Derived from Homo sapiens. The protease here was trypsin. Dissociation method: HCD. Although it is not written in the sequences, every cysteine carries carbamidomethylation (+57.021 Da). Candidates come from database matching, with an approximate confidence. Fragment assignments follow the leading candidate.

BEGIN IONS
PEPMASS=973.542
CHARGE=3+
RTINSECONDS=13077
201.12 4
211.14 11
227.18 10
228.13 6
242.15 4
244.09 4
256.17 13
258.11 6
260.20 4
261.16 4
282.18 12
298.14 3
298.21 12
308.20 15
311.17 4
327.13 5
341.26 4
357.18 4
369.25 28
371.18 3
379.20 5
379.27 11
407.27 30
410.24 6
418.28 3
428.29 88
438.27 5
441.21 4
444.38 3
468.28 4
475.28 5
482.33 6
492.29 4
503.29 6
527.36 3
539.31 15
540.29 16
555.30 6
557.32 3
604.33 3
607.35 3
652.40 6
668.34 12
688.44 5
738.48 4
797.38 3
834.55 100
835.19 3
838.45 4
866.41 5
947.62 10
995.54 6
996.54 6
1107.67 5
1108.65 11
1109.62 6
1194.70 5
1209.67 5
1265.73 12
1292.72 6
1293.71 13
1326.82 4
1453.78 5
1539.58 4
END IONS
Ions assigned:
- y8, 834.55
- y4, 428.29
- int. PPLV, 407.27
- b4, 369.25
- int. LPP, 308.20
- int. IAA, 256.17
- y12, 1265.73
- int. PAI, 282.18
- b3, 298.21
- int. PSQQVQ, 668.34
- int. LP, 211.14
- b2, 227.18
- y9, 947.62
- b5, 482.33
- b7-H2O, 652.40
- int. QV, 228.13
- int. QE, 258.11
- b12, 1209.67
- y10, 1107.67
- y11, 1194.70
- int. LS, 201.12
- int. PSQQ, 441.21
- a4, 341.26
- int. VQE, 357.18
- y2, 260.20
- y5, 527.36
- int. CLP, 371.18
Ranking:
1. LIAALSTPSQQVQESVASCLPPLVPAIK as its M+1 isotope, high
Monoisotopic mass: 2916.5994 Da | Protein: Stalled ribosome sensor GCN1 (GCN1, Q92616) | Taxon: Homo sapiens | Precursor neutral mass: 2917.604 Da (M+1 peak)